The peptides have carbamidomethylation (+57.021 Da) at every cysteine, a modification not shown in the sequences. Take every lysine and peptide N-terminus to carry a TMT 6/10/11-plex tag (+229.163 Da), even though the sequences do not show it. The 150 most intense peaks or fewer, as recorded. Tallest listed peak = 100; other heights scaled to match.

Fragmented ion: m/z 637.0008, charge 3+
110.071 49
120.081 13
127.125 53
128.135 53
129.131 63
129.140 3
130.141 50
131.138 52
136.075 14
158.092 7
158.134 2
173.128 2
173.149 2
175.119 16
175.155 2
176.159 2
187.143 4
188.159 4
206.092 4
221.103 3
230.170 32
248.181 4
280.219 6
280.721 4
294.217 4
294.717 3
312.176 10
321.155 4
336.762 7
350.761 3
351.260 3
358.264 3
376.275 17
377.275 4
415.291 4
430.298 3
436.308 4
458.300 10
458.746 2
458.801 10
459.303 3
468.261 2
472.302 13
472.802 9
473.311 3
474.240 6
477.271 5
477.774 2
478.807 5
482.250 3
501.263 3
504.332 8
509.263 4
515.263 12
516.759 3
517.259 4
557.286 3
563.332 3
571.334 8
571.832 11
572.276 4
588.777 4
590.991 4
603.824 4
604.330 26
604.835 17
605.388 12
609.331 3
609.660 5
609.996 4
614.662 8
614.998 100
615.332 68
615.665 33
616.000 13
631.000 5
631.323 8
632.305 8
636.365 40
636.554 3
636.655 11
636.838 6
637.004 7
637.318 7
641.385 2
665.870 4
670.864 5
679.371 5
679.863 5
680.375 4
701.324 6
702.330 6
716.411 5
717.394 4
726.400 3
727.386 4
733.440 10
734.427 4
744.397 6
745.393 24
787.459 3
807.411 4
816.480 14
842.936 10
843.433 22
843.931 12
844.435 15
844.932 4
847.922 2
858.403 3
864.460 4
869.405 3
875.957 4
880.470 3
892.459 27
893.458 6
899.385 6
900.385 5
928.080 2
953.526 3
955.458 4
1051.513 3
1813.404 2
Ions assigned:
* 376.275 = y1+
* 504.332 = y2+
* 605.388 = y3+
* 733.440 = y4+
* 880.470 = y5+
* 509.263 = y6++
* 474.240 = b2+
* 632.305 = b4+
* 745.393 = b5+
* 892.459 = b6+
* 515.263 = b7++
* 588.777 = b8++
* 358.264 = y1-H2O+
* 716.411 = y4-NH3+
* 816.480 = y5-CH4SO+
* 477.271 = y6-CH4SO++
* 727.386 = b5-H2O+
* 717.394 = a5+
* 864.460 = a6+
* 615.665 = p-CH4SO+++
* 631.000 = p-H2O+++
* 631.323 = p-NH3+++
* 637.004 = p+++
* 110.071 = imm. H
* 120.081 = imm. F
* 230.170 = tag ion
* 127.125 = reporter
* 128.135 = reporter
* 129.131 = reporter
* 129.140 = reporter
* 130.141 = reporter
* 131.138 = reporter
* 377.275 = y1+ M+1
* 477.774 = y6-CH4SO++ M+1
* 616.000 = p-CH4SO+++ M+1
* 893.458 = b6+ M+1
First choice: EDGTLFHM[+15.9949]QTQK
Match probability: 0.99
Alternative assignments: none
PTMs: oxidation on M8; Chemical formula: C77[13C]8H135N19[15N]2O26S; Calculated mass: 1907.9817 Da; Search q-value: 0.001; Organism: Gallus gallus; Residues the ladder does not order: E1-D2, G3-T4

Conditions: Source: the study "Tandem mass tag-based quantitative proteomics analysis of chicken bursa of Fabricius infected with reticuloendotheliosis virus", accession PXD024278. The sample under study is from Gallus gallus. Sample details: strain: specific-pathogen-free chicken; material: bursa of Fabricius; fraction: 8. Proteins were digested with trypsin. MS2 spectra: HCD, acquired on Q Exactive Plus.